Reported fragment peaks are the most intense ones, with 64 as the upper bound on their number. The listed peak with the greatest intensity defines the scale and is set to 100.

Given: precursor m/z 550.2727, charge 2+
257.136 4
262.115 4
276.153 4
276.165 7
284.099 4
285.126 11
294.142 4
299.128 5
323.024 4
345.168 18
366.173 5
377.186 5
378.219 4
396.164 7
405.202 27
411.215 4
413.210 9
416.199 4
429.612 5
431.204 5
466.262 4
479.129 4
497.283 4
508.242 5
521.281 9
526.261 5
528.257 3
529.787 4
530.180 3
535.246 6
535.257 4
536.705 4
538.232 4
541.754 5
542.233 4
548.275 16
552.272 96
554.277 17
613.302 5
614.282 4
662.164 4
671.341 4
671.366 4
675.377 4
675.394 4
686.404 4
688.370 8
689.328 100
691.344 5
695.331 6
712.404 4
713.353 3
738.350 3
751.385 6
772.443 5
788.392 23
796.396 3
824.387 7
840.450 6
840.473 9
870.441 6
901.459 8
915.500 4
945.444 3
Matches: {"[Gln->pyro-Glu]-QSLVHFETR": 0.99}
Molecular formula: C49H74N14O15
Theoretical neutral mass: 1098.5458 Da
Share of listed intensity explained: 55%
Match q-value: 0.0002
Observed mass: 1098.531 Da
What each peak is: 276.17 (y2+), 294.14 (b3-H2O+), 345.17 (y5++), 405.20 (y3+), 411.22 (b4+), 497.28 (LVHF internal), 535.25 (y4-NH3+), 541.75 (precursor-NH3++), 548.28 (b5+), 552.27 (y4+), 689.33 (y5+), 695.33 (b6+), 788.39 (y6+), 824.39 (b7+)

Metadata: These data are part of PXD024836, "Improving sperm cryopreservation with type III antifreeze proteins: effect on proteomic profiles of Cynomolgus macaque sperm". The sample: organism: Macaca fascicularis; material: sperm. Protein digestion was performed with trypsin. Spectra were acquired on timsTOF Pro.